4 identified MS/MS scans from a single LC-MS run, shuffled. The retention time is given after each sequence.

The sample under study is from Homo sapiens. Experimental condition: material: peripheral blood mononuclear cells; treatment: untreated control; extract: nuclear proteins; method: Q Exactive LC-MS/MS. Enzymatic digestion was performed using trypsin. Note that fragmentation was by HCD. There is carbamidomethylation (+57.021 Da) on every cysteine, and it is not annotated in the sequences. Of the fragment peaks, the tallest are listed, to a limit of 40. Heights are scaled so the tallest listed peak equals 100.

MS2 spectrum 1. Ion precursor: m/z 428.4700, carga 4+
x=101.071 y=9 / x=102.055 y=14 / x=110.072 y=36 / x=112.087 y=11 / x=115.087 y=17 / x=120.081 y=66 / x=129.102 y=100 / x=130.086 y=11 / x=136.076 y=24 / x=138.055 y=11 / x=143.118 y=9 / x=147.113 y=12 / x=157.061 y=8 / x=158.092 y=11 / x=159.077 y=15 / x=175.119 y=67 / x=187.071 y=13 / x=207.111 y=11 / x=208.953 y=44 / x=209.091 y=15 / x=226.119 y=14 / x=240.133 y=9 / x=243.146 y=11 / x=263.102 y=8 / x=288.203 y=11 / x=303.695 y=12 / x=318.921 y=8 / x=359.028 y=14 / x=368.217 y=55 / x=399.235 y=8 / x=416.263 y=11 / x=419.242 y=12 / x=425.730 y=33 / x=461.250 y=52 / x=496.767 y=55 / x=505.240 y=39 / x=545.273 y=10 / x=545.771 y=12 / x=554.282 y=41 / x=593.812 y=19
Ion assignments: 175.12: y1, 120.08: Imm-F, 496.77: y8^2+, 368.22: y5^2+, 461.25: y7^2+, 554.28: y9^2+, 505.24: b4, 425.73: y6^2+, 159.08: int(DA-28), 226.12: b2-17, 102.06: Imm-E, 187.07: int(DA), 303.70: y4^2+, 545.77: y9-17^2+, 112.09: Imm-R-17, 243.15: b2, 158.09: y1-17, 545.27: y9-18^2+, 263.10: int(FD)
Candidates: {"NKFDVDAADEKFRR": "98%"}
Retention time: 16.7 min

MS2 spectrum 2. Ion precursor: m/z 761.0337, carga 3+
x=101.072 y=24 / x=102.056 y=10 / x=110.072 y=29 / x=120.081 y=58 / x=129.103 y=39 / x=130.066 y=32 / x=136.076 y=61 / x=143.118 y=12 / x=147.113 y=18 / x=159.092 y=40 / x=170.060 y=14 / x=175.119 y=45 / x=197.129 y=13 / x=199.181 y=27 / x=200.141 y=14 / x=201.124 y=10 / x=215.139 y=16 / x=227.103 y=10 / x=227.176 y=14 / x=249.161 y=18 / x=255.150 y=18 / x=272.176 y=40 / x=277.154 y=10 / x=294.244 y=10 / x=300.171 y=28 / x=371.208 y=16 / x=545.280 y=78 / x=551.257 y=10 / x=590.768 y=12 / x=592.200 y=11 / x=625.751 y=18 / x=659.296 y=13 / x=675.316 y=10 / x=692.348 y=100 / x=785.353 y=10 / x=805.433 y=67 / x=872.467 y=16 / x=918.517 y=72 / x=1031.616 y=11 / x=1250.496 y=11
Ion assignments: 692.35: y6, 545.28: y5, 918.52: y8, 805.43: y7, 120.08: Imm-F, 175.12: y1, 159.09: Imm-W, 272.18: a2, 300.17: b2, 199.18: int(IL-28), 101.07: Imm-Q, 371.21: b3, 227.18: int(IL), 659.30: b5, 1250.50: b10, 675.32: y6-17
Candidates: {"WLACQSM(+15.99)DNQILIFGAQNR": "99%"}
Retention time: 166.2 min

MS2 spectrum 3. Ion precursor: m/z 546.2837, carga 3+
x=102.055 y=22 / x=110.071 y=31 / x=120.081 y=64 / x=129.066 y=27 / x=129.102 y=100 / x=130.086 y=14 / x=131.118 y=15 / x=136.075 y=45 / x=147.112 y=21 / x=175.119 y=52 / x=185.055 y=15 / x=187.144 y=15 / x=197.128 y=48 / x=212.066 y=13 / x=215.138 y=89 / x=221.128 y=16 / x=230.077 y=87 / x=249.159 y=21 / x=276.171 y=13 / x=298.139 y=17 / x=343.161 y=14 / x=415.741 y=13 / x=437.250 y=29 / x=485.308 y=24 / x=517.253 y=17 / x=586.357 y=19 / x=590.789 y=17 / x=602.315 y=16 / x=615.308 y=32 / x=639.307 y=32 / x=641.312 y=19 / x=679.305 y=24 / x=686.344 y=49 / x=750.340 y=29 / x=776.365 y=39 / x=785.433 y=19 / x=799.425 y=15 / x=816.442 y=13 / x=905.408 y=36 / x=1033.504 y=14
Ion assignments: 215.14: a2, 120.08: Imm-F, 175.12: y1, 136.08: Imm-Y, 776.37: y6, 905.41: y7, 639.31: y5, 110.07: Imm-H, 437.25: y3, 102.06: a1, 641.31: y10^2+, 590.79: y9^2+, 517.25: y8^2+, 1033.50: y8, 276.17: int(FK)
Candidates: {"EILTFKEHSDYVR": "99%"}
Retention time: 45.0 min

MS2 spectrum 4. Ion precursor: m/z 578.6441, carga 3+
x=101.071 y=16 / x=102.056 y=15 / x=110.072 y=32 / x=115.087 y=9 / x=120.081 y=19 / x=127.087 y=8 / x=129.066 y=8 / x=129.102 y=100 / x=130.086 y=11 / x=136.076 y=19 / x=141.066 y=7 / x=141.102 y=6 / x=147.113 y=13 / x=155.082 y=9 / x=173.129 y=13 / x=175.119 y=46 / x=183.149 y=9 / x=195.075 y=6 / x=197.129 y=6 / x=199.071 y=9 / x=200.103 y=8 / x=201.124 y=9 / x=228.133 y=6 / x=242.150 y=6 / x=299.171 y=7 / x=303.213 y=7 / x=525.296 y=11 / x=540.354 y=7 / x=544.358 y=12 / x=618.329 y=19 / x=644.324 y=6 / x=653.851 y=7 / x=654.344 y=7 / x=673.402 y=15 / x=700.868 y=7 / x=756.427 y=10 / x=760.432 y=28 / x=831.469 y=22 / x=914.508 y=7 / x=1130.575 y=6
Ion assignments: 175.12: y1, 760.43: y6, 831.47: y7, 101.07: Imm-Q, 102.06: Imm-E, 673.40: y5, 544.36: y4, 756.43: b7, 654.34: y11^2+, 299.17: int(VQA), 540.35: b5, 303.21: y2, 914.51: y8-64, 1130.58: y10-64
Candidates: {"KVQALSEM(+15.99)ASEQLKR": "99%"}
Retention time: 10.8 min